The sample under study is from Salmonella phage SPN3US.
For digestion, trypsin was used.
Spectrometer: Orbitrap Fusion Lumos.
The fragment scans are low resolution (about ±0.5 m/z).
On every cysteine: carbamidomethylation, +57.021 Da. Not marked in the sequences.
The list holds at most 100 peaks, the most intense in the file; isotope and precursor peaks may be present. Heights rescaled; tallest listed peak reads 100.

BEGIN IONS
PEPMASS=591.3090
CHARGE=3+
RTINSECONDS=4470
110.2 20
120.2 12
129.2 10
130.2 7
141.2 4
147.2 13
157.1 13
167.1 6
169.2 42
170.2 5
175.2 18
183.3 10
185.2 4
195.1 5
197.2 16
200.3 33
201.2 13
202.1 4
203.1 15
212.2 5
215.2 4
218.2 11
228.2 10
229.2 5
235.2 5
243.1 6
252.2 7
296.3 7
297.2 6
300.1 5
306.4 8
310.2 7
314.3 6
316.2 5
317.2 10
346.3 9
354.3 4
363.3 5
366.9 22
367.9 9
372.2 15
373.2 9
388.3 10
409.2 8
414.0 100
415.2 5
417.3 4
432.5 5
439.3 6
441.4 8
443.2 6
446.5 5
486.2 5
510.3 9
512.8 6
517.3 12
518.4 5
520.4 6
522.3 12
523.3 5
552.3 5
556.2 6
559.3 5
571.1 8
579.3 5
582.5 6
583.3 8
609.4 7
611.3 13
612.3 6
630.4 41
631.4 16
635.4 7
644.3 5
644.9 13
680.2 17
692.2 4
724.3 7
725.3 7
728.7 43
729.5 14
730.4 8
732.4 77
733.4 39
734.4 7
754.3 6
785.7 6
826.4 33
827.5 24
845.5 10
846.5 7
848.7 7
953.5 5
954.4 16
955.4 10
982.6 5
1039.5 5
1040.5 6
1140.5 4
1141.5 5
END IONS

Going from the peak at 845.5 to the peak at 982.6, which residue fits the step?
The gap is 137.1, which matches histidine (H), residue mass 137.1.

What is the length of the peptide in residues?
The peptide has 16 residues.

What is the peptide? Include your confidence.
* SDNPAFTGHIPISFIR, 99%

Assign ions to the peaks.
110.2 -> Imm-H | 120.2 -> Imm-F | 157.1 -> y1-H2O | 175.2 -> y1 | 203.1 -> b2 | 218.2 -> y3^2+ | 300.1 -> b3-NH3 | 317.2 -> b3 | 366.9 -> y6^2+ | 417.3 -> y3-H2O | 520.4 -> y9^2+ | 522.3 -> y4 | 523.3 -> y4 13C | 571.1 -> y10^2+ | 680.2 -> y12^2+ | 728.7 -> y13^2+ | 732.4 -> y6 | 785.7 -> y14^2+ | 845.5 -> y7 | 846.5 -> y7 13C | 982.6 -> y8 | 1040.5 -> b10

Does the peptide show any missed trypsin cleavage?
No.

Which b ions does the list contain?
b2, b3 and b10.

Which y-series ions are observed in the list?
y1, y3, y4, y6, y7, y8, y9, y10, y12, y13 and y14.